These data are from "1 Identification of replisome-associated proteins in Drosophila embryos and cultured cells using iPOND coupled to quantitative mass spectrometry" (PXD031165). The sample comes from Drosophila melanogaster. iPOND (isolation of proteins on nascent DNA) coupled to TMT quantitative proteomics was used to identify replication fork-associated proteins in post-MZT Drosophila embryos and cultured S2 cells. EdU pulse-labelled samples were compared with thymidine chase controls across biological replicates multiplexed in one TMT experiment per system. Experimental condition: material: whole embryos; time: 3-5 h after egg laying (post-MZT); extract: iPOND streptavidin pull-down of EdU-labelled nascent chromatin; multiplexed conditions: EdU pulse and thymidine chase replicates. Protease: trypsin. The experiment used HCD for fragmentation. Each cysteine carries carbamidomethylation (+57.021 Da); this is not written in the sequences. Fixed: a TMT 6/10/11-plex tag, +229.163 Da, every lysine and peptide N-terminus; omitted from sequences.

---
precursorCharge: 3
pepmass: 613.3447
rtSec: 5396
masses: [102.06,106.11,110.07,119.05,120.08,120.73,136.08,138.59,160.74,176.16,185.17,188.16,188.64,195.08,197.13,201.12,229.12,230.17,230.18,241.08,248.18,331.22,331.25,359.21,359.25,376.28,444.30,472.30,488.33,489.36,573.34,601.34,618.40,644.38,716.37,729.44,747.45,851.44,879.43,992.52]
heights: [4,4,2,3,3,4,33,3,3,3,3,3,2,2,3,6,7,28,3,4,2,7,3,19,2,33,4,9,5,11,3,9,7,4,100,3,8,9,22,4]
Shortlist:
#1 EIEDYIVEEIK [0.99]
PTMs: only the fixed ones; Elemental formula: C78[13C]8H138N14[15N]2O27; Theoretical neutral mass: 1837.0126 Da; Precursor error: -0.2 ppm; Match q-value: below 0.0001; Taxon: Drosophila melanogaster
Peak annotations: [(102.06, "imm. E"), (136.08, "imm. Y"), (188.64, "y1++"), (201.12, "internal VE-CO"), (229.12, "internal VE"), (230.17, "intact tag"), (331.22, "a1+"), (359.21, "b1+"), (359.25, "y1-NH3+"), (376.28, "y1+"), (444.30, "a2+"), (472.30, "b2+"), (489.36, "y2+"), (573.34, "a3+"), (601.34, "b3+"), (618.40, "y3+"), (716.37, "b4+"), (729.44, "y4-H2O+"), (747.45, "y4+"), (851.44, "a5+"), (879.43, "b5+"), (992.52, "b6+")]